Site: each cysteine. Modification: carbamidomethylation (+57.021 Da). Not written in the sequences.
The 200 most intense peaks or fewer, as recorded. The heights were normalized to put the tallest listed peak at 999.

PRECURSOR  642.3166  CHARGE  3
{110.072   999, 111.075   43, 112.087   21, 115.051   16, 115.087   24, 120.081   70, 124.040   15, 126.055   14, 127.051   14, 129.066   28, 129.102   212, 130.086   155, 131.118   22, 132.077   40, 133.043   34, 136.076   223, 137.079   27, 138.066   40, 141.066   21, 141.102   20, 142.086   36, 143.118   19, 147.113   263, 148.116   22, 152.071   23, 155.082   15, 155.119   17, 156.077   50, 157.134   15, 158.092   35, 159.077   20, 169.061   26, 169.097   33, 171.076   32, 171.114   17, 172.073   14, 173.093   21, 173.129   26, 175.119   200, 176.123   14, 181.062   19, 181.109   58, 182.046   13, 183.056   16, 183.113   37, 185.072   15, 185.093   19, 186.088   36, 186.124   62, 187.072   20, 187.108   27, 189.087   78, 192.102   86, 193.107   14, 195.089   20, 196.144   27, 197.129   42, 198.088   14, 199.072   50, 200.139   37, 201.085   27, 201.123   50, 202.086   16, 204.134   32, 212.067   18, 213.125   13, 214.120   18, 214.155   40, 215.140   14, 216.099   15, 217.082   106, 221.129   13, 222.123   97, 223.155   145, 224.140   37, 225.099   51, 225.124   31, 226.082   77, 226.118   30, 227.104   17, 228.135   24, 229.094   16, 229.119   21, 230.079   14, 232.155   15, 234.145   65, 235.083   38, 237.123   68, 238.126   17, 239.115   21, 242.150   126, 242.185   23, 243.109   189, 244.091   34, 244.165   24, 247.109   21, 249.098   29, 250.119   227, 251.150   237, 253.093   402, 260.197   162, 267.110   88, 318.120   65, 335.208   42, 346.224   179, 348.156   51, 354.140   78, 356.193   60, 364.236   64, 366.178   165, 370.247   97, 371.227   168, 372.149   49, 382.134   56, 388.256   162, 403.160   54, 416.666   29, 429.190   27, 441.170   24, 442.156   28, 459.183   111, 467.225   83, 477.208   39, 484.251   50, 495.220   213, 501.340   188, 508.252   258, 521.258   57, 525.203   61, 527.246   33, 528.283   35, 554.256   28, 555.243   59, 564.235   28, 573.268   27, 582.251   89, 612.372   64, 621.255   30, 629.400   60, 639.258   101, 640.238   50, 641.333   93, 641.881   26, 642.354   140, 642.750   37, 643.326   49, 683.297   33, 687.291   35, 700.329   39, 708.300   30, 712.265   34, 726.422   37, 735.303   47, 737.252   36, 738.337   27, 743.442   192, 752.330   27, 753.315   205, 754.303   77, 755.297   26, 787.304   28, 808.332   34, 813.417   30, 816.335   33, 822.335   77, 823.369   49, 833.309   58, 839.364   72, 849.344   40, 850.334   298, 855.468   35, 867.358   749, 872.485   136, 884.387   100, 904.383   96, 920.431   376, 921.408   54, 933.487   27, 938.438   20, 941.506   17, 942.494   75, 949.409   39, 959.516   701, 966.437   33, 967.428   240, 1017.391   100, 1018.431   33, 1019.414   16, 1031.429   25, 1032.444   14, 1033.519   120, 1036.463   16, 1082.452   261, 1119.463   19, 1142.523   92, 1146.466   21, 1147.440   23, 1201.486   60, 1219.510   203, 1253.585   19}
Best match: IDHESGNNVSENQLQLK, 99%
Chemical formula: C79H129N25O31
Precursor error: -0.3 ppm
Matched intensity: 52%
Bonds covered: 14 of 16
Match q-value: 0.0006
Protein match: m7GpppX diphosphatase (LOC118276786, A0A9R0DFH5)
Residues: 20-36
Protein's organism: Spodoptera frugiperda
Marked peaks:
110.072 Imm-H
867.358 b(8)
959.516 y(8)
253.093 internal DH
850.334 b(8)-NH3
147.113 y(1)
495.220 b(4)
129.102 y(1)-H2O
753.315 b(7)
743.442 y(6)
243.109 internal NQ
501.340 y(4)
371.227 y(3)-NH3
366.178 b(3)
260.197 y(2)
388.256 y(3)
130.086 y(1)-NH3
872.485 y(7)
242.150 internal QL
459.183 internal SENQ
217.082 internal ES
370.247 y(3)-H2O
582.251 b(5)
267.110 internal HE
467.225 a(4)
354.140 internal HES
189.087 internal ES-CO
226.082 internal EN-H2O
942.494 y(8)-NH3
839.364 a(8)
612.372 y(5)-NH3
186.124 internal NV-CO
356.193 internal NQL
629.400 y(5)
382.134 internal DHE
225.099 internal DH-CO
199.072 internal ES-H2O
484.251 internal NQLQ
201.123 a(2)
372.149 internal ENQ
735.303 b(7)-H2O
111.075 Imm-H+i
849.344 b(8)-H2O
214.155 internal QL-CO
477.208 b(4)-H2O
949.409 b(9)-NH3
726.422 y(6)-NH3
244.091 internal EN
169.097 internal VS-H2O
249.098 internal HE-H2O
554.256 a(5)
187.108 internal VS
242.185 y(2)-H2O
148.116 y(1)+i
239.115 internal HE-CO
229.119 b(2)
214.120 internal NV
941.506 y(8)-H2O
229.094 internal NN
216.099 internal EN-CO
172.073 internal GN

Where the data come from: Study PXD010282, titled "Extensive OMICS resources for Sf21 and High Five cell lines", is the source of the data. The study's record names Spodoptera frugiperda and Trichoplusia ni. Sample conditions: strain: Sf21; material: cells; extract: tryptic peptides, high pH reversed-phase prefractionated; method: MaxQuant Andromeda peak list, HCD FTMS. The peptides result from digestion with trypsin. Multiply charged fragments may be listed at their singly charged m/z, since the data were charge-deconvoluted.